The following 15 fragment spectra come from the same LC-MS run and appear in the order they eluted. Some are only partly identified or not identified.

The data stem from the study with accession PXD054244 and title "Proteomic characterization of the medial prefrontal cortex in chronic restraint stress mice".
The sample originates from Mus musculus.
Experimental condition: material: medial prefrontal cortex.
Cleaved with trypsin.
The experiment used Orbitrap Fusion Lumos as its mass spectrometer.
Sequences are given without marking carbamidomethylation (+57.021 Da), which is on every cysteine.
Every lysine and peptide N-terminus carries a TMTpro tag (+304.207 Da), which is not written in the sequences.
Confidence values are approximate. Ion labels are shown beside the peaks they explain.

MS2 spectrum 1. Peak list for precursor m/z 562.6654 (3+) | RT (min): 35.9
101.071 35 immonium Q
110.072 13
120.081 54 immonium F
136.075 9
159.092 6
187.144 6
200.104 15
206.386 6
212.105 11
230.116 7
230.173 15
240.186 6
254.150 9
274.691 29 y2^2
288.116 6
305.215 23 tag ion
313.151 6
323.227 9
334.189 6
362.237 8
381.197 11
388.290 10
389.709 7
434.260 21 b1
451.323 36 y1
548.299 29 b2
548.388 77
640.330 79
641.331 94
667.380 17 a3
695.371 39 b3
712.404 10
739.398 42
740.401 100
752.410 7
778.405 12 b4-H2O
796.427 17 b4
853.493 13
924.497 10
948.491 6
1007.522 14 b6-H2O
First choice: ENFTQTLPK (0.99)

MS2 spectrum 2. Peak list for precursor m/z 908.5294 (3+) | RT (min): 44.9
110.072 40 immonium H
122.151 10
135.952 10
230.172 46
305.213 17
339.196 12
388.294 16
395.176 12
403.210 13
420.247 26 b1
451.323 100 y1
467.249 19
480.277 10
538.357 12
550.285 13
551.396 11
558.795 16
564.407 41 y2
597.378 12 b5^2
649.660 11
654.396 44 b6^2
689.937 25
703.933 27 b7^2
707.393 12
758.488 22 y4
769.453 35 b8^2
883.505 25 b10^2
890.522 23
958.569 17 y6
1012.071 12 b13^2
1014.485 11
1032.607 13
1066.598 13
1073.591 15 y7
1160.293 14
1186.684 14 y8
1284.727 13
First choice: DLKLDNVMLDAEGHIK (0.99)

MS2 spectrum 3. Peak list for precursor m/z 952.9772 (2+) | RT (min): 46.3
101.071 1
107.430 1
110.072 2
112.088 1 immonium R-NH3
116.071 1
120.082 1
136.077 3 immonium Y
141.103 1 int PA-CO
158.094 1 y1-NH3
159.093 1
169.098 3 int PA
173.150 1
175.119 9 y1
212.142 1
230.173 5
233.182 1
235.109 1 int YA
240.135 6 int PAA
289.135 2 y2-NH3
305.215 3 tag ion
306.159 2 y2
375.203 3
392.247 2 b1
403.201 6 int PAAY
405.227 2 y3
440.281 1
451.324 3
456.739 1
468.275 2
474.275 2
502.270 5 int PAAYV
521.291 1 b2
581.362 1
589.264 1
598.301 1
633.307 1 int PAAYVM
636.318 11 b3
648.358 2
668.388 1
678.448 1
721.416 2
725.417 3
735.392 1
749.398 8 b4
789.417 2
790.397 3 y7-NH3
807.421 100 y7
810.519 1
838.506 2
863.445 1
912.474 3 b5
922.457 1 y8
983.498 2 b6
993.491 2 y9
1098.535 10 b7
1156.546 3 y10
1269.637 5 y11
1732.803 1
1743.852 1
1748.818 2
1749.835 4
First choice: SEDIYADPAAYVMR (0.99)

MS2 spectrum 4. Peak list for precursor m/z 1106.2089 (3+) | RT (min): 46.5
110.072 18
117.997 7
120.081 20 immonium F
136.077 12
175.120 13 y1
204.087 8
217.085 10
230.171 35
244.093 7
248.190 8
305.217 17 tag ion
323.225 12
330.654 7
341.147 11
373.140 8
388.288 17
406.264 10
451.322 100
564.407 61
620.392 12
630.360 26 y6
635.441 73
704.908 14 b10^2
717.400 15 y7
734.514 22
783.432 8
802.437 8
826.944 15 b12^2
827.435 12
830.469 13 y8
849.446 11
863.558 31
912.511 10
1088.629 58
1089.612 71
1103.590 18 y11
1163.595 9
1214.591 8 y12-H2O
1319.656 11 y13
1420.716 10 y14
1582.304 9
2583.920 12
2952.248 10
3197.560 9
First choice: RPLLEGSGFFEDEDTSEGSELSPASSLR (0.90)

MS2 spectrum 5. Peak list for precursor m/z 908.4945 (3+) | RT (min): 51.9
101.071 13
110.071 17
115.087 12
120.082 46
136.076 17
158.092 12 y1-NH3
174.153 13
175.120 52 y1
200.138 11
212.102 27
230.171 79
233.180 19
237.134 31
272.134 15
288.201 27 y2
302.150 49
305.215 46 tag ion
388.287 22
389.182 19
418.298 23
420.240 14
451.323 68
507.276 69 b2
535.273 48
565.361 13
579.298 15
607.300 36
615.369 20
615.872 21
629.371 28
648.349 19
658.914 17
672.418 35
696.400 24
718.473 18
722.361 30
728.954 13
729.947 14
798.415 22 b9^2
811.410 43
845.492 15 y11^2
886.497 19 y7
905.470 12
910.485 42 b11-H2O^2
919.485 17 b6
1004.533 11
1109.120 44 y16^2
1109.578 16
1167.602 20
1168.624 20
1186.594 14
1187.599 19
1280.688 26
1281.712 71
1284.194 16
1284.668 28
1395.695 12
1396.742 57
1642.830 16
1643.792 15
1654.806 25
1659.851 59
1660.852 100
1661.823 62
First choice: SDPESVDKELELLNEELR (0.90)

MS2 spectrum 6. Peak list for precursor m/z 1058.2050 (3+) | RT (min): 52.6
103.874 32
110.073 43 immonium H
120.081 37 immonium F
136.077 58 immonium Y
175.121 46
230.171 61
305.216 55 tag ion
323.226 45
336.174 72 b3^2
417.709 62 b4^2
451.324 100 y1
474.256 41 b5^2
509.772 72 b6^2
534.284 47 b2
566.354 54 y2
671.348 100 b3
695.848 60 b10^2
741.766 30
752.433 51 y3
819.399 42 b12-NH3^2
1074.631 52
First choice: DNHYLALGSDYTFSQIYQWDK (0.90)

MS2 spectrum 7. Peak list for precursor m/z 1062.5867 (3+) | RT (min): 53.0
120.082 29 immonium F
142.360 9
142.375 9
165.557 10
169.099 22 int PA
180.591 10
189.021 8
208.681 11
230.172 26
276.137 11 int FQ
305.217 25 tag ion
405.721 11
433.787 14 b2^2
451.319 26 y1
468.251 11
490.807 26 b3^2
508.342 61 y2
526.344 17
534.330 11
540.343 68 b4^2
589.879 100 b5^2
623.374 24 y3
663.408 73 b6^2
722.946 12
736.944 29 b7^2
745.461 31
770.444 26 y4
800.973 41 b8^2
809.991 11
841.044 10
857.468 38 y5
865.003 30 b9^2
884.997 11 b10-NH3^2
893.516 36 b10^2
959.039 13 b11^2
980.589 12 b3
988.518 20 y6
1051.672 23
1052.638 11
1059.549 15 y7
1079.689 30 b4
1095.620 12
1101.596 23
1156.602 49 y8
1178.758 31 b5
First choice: KENVVFFQQGMLPAMSFDGK (0.99)

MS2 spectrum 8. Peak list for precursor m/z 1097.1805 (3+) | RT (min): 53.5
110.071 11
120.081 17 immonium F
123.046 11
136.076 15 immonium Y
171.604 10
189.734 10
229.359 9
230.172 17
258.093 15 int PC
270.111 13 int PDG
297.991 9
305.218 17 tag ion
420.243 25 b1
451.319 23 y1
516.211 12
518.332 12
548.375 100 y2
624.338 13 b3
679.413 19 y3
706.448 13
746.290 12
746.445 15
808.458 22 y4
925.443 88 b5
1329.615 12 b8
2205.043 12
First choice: DFGWDPCFQPDGYEQTYAEMPK (0.90)

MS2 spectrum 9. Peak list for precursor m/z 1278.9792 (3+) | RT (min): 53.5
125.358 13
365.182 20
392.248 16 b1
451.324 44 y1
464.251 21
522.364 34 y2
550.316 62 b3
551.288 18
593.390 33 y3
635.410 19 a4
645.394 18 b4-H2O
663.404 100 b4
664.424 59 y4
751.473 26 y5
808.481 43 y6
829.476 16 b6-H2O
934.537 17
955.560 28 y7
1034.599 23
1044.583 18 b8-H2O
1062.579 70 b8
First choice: SASLPSSQPPTSVSLFGDEDEEDSLFGSAAAK (0.90)

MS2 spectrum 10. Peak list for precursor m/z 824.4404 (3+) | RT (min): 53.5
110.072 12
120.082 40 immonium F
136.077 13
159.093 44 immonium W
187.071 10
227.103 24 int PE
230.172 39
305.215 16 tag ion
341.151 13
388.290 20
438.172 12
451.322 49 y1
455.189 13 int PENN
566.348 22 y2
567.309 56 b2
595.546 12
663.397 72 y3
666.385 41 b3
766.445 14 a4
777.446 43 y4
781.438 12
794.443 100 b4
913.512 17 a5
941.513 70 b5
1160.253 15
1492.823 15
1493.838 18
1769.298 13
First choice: FDVQFPENNWINPDK (0.99)

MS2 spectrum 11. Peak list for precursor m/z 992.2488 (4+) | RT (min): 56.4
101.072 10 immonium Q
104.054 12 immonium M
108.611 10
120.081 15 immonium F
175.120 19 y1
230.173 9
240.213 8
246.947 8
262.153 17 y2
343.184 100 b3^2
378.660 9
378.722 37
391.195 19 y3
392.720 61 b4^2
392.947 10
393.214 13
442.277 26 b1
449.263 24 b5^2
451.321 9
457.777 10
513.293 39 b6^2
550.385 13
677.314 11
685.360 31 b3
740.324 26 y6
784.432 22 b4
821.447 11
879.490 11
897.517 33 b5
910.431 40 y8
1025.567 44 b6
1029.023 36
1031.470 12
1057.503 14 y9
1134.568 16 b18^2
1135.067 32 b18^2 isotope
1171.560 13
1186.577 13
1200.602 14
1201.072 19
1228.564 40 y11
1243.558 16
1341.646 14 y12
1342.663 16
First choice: HQDVLQPVAGPGHWNDPDMLLIGNFGLSFDESR (0.90)

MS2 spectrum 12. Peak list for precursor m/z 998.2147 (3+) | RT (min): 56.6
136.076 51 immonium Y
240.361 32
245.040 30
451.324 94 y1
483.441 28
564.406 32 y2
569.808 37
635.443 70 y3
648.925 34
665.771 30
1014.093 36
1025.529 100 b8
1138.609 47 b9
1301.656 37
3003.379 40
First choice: IGSGSFGDIYLGTDIAAGEEVAIK as its M+1 isotope (0.90)

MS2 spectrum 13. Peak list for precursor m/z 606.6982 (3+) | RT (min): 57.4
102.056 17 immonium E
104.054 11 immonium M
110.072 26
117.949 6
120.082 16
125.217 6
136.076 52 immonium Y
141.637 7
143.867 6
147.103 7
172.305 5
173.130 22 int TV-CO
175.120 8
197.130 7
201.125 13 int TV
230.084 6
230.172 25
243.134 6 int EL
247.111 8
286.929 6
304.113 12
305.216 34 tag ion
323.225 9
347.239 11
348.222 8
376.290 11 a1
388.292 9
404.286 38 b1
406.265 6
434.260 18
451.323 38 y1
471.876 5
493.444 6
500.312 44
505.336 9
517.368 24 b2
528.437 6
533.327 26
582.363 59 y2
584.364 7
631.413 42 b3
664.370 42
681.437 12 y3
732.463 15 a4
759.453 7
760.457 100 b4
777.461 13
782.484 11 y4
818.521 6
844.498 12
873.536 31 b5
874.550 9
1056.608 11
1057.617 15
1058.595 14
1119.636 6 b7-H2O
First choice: VLNELYTVMK (0.99)

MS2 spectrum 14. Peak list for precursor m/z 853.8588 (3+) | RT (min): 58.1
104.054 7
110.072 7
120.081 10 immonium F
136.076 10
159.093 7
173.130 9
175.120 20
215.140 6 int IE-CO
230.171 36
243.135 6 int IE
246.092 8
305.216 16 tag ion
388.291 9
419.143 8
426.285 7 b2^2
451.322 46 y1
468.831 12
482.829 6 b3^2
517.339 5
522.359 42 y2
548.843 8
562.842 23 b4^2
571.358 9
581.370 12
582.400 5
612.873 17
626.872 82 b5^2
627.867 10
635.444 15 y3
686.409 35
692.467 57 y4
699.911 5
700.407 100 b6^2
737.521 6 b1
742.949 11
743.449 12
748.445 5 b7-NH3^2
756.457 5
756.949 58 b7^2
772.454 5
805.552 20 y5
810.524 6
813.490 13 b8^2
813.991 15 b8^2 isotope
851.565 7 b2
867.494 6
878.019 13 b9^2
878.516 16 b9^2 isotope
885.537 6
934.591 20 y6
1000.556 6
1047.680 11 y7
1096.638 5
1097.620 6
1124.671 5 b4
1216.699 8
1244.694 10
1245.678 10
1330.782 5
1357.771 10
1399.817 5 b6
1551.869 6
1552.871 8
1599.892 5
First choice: KNICQFLIEIGLAK (0.99)

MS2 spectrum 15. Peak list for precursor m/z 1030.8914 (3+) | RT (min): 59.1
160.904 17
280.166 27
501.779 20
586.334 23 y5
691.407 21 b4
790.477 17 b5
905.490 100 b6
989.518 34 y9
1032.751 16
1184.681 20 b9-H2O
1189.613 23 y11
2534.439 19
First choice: LSADVDPLSVQMDLLSLSSQTPSLNR (0.60)